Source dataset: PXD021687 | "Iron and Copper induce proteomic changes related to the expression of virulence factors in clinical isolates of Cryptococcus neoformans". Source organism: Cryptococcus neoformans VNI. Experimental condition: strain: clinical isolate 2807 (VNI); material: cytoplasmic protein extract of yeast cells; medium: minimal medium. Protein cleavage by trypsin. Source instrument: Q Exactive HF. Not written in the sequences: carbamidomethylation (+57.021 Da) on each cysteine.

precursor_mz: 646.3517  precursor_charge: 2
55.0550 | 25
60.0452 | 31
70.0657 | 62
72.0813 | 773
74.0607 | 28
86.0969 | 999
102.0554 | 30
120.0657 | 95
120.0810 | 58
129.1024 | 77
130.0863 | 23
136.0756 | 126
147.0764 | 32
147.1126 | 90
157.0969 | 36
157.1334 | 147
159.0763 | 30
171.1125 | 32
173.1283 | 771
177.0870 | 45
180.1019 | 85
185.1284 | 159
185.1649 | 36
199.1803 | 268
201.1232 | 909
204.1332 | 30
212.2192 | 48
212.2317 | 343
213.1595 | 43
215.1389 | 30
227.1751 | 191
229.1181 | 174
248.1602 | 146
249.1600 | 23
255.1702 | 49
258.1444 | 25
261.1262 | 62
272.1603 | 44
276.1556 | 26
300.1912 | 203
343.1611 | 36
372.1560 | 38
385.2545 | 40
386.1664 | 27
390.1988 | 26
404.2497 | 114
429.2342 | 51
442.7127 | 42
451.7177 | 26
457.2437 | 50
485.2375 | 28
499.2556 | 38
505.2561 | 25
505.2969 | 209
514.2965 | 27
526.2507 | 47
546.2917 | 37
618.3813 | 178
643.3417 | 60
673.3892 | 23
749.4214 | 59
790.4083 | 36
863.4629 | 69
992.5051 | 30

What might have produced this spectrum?
1. SLVENMITGVTK | 0.99

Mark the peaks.
60.0452,a1
72.0813,imm V
74.0607,imm T
86.0969,imm L/I
102.0554,imm E
129.1024,y1-H2O
130.0863,y1-NH3
147.1126,y1
157.0969,GV internal
159.0763,TG internal
173.1283,a2
185.1649,LV-CO internal
201.1232,b2
213.1595,LV internal
215.1389,IT internal
229.1181,VE internal
248.1602,y2
258.1444,TGV internal
272.1603,ITG internal
300.1912,b3
343.1611,VEN internal
404.2497,y4
429.2342,b4
505.2969,y5
526.2507,b5-NH3
546.2917,y10²⁺
618.3813,y6
749.4214,y7
863.4629,y8
992.5051,y9

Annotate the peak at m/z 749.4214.
The ion y7 accounts for m/z 749.4214: the last 7 residues (MITGVTK), charge 1+.

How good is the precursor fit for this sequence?
Calculated m/z 646.3499 implies an error of +2.7 ppm.